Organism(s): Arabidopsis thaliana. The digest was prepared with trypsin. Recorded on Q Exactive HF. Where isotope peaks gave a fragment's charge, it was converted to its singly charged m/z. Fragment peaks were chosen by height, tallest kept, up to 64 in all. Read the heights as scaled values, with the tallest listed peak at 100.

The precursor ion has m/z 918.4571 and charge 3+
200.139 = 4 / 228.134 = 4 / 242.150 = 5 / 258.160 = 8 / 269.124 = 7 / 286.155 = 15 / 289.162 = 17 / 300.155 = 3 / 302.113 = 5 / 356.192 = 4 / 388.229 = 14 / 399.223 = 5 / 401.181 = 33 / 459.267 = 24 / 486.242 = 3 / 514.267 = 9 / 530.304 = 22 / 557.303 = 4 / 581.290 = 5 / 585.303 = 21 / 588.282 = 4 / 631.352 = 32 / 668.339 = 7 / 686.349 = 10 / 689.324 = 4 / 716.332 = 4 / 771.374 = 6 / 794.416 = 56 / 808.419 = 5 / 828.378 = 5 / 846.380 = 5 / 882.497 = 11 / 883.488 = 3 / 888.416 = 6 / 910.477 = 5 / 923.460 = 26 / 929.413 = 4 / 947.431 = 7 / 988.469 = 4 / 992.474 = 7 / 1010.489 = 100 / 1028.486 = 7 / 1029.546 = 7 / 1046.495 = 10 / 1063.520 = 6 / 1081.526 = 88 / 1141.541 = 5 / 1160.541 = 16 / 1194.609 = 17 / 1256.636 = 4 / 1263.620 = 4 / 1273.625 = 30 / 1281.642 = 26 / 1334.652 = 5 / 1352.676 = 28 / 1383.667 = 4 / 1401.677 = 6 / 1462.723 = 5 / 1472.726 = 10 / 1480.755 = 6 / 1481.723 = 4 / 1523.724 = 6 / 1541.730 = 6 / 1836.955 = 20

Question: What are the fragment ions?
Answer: 1010.489: y9 | 1081.526: y10 | 794.416: y7 | 401.181: b3 | 631.352: y6 | 1273.625: b11 | 1352.676: y13 | 923.460: y8 | 1281.642: y12 | 459.267: y4 | 530.304: y5 | 585.303: b5 | 1194.609: y11 | 289.162: y2 | 1160.541: b10 | 286.155: b2 | 388.229: y3 | 686.349: b6 | 1046.495: b9 | 1472.726: b13 | 514.267: b4 | 258.160: a2 | 1028.486: b9-H2O | 668.339: b6-H2O | 992.474: y9-H2O | 947.431: b8 | 1541.730: b14-H2O | 1401.677: b12 | 1063.520: y10-H2O | 302.113: WD internal | 1462.723: y14-H2O | 828.378: b7-H2O | 846.380: b7 | 242.150: LQ internal | 1383.667: b12-H2O | 356.192: NLQ internal | 557.303: a5 | 1263.620: y12-H2O | 929.413: b8-H2O | 200.139: NL-CO internal | 228.134: NL internal | 300.155: DLA internal

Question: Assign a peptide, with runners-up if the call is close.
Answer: VWDLATC(+57.02)TVNLQASLASEYTAAVNR - almost certain, 99%

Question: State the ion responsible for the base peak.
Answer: m/z 1010.489 is due to y9, that is, the last 9 residues (SEYTAAVNR), charge 1+.

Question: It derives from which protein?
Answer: Topless-related protein 4 (TPR4, Q27GK7), residues 400 to 424 (other genes whose proteins hold it: 2).